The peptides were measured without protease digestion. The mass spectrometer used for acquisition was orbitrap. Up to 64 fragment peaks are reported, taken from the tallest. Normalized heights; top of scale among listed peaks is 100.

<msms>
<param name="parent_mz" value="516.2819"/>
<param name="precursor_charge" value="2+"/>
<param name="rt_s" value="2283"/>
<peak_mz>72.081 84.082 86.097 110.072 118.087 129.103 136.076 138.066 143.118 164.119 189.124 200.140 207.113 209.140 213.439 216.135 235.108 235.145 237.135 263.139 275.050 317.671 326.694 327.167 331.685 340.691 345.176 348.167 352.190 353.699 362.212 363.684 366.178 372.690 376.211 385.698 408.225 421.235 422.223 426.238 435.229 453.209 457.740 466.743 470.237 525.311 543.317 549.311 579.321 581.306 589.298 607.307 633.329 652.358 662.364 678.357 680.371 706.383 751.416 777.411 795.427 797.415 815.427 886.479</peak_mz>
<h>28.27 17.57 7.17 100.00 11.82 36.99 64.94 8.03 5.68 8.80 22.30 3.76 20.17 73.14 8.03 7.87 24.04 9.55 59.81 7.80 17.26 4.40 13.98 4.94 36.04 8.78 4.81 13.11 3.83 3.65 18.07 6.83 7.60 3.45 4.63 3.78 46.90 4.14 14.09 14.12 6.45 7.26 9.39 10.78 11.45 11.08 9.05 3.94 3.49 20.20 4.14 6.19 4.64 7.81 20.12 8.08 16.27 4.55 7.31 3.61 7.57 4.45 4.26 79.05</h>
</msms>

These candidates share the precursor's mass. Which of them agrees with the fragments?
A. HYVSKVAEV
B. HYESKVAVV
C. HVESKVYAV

HVESKVYAV, listed as C.

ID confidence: confident
Peak labels:
72.081,Imm-V
84.082,Imm-K-NH3
110.072,Imm-H
118.087,y(1)
136.076,Imm-Y
189.124,y(2)
207.113,int(YA-CO)
209.140,a(2)
216.135,int(SK)
235.108,int(YA)
235.145,int(VY-CO)
237.135,b(2)
263.139,int(VY)
327.167,int(ESK-H2O)
331.685,b(6)-H2O(2+)
340.691,b(6)(2+)
345.176,int(ESK)
348.167,b(3)-H2O
352.190,y(3)
366.178,b(3)
422.223,b(7)(2+)
453.209,b(4)
457.740,b(8)(2+)
581.306,b(5)
662.364,b(6)-H2O
680.371,b(6)
777.411,y(7)-H2O
795.427,y(7)